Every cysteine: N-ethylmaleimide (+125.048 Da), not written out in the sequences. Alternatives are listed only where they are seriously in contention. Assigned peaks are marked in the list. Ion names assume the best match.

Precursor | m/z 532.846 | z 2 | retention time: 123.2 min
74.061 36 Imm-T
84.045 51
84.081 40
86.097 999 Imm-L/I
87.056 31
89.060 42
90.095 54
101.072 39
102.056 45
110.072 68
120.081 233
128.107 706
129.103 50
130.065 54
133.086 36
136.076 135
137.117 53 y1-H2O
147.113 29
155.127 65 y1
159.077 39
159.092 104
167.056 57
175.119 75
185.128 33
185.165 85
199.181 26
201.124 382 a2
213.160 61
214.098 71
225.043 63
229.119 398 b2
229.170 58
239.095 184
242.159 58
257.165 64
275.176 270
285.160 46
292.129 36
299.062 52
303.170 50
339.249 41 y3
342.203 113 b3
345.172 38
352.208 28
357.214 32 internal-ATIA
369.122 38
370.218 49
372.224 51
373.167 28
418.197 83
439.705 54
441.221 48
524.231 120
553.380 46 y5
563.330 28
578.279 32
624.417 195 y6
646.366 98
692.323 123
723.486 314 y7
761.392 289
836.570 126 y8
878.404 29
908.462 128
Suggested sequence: DLIVATIALK[Label:13C(6)15N(2)], 0.99
PTMs: a heavy SILAC label on K10; Molecular formula: C43[13C]6H89N9[15N]2O14; Monoisotopic mass: 1063.6732 Da; Explained intensity: 39%; Bonds covered: 6 of 9; Residues the ladder does not order: D1-L2, T6-I7, A8-L9

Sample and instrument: The biological source of the sample is Drosophila melanogaster. Digest: trypsin. Acquisition details: instrument Q Exactive Plus, fragmentation HCD.